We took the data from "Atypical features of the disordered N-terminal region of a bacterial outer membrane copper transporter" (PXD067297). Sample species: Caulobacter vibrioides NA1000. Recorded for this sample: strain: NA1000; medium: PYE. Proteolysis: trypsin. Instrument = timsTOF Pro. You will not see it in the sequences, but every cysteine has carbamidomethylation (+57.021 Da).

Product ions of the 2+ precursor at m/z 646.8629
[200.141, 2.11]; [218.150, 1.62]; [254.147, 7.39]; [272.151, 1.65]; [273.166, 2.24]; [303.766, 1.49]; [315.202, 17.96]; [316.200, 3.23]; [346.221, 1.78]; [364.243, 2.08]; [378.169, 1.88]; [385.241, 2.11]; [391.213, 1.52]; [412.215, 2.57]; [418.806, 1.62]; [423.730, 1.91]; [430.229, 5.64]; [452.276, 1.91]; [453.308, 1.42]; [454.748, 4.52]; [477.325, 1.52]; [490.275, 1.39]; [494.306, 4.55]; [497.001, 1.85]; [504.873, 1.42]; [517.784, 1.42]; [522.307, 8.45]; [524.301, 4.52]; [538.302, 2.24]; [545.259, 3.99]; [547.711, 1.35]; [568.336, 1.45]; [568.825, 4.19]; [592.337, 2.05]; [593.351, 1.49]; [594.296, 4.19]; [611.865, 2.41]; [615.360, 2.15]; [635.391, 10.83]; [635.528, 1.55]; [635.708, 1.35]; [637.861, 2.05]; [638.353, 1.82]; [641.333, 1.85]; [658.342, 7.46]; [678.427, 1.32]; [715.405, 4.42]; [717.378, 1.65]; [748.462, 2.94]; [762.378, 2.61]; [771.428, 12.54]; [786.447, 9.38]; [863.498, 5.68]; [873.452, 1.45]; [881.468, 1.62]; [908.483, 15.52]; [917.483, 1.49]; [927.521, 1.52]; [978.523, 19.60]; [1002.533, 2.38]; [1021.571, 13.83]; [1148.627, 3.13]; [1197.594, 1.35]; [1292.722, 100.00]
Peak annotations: {"y2-H2O": 200.141, "y2": 218.150, "b3-H2O": 254.147, "y3": 315.202, "b4": 385.241, "y4-H2O": 412.215, "y4": 430.229, "y8++": 454.748, "a5": 494.306, "b5": 522.307, "b10++": 538.302, "y5": 545.259, "b6": 635.391, "parent-H2O++": 637.861, "parent-NH3++": 638.353, "y6": 658.342, "b7": 748.462, "y7": 771.428, "b8": 863.498, "y8": 908.483, "b9": 978.523, "y9": 1021.571, "parent": 1292.722}
Proposed peptide: ASILHLLDDPAK
Reliability: 99%
Mods: none
Elemental formula: C58H97N15O18
Monoisotopic mass: 1291.7136 Da
Precursor error: -1.8 ppm
Explained intensity: 74%
Bond coverage: 8 of 11
Species: Caulobacter vibrioides